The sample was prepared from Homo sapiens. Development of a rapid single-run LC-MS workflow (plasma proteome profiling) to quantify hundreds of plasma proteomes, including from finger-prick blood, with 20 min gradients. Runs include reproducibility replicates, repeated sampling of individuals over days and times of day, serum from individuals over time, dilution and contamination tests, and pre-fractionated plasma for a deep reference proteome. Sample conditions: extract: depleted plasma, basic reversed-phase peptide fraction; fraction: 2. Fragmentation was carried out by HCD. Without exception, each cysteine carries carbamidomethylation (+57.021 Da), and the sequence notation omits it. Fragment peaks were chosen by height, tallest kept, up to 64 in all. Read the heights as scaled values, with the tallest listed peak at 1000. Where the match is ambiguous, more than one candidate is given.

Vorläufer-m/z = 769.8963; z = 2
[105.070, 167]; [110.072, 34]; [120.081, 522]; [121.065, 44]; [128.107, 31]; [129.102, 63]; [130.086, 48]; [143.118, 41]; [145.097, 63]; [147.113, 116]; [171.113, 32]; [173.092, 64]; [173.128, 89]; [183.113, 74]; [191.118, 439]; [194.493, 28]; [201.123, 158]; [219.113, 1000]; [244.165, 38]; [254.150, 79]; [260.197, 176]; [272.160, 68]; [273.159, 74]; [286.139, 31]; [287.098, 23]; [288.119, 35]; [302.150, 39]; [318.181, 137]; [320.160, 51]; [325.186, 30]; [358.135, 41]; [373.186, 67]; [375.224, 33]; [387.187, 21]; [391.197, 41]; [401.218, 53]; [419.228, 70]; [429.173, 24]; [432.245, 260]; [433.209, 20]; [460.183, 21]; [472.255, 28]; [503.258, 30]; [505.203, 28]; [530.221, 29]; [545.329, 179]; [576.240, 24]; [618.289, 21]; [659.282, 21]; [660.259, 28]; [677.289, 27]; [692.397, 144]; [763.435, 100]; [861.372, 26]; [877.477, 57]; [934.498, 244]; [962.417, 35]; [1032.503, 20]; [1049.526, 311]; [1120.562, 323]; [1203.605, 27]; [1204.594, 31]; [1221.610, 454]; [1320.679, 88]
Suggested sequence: FAVTADGNAFIGDIK [near certain, 99%]
Calculated monoisotopic mass: 1537.7777 Da; Precursor mass error: +0.3 ppm; Explained intensity: 86%; Taxon: Homo sapiens; Stretches of unproven order: F1-A2
Peaks accounted for:
120.08	F immonium
129.10	y1-H2O
130.09	y1-NH3
143.12	internal AV-CO
145.10	internal TA-CO
147.11	y1
171.11	internal AV
173.09	internal TA
173.13	internal VT-CO
183.11	internal VT-H2O
191.12	a2
201.12	internal VT
219.11	b2
254.15	internal AVT-H2O
260.20	y2
272.16	internal AVT
286.14	internal IGD
287.10	internal DGN
288.12	internal TAD
318.18	b3
358.14	internal ADGN
375.22	y3
387.19	internal VTAD
401.22	b4-H2O
419.23	b4
432.25	y4
433.21	internal FIGD
472.26	b5-H2O
545.33	y5
692.40	y6
763.44	y7
877.48	y8
934.50	y9
1032.50	y10-NH3
1049.53	y10
1120.56	y11
1203.61	y12-H2O
1204.59	y12-NH3
1221.61	y12
1320.68	y13